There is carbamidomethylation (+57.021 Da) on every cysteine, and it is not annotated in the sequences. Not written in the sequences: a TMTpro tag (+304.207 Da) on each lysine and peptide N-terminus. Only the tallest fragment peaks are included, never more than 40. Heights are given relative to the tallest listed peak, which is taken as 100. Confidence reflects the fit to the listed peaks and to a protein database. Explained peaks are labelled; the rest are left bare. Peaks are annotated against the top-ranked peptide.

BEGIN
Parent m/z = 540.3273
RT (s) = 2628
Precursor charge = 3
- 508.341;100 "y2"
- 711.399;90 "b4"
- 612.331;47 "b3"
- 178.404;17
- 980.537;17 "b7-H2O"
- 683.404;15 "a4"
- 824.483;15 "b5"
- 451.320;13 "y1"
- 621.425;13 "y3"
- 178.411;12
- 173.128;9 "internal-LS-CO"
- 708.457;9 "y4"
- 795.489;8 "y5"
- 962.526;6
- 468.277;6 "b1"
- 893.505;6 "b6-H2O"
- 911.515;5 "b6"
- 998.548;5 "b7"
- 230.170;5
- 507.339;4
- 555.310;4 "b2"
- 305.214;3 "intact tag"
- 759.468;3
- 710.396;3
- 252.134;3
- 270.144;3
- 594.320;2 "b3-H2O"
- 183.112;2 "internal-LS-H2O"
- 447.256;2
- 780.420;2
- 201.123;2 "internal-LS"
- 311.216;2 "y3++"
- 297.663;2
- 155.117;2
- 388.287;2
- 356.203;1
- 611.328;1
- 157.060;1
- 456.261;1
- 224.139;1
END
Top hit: YSGVLSSIGK
How sure: 0.99
Modified residues: only the fixed ones
Backbone bonds with an ion: 9 of 9
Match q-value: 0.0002
Protein: Mitochondrial carrier homolog 1 (MTCH1, Q9NZJ7)
Protein positions: 233-242
Neutral mass: 1617.960 Da

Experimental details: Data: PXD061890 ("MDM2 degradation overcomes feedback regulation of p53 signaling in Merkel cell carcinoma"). This one is from Homo sapiens. The digesting enzyme was trypsin. Data were collected with HCD fragmentation on Orbitrap Fusion Lumos.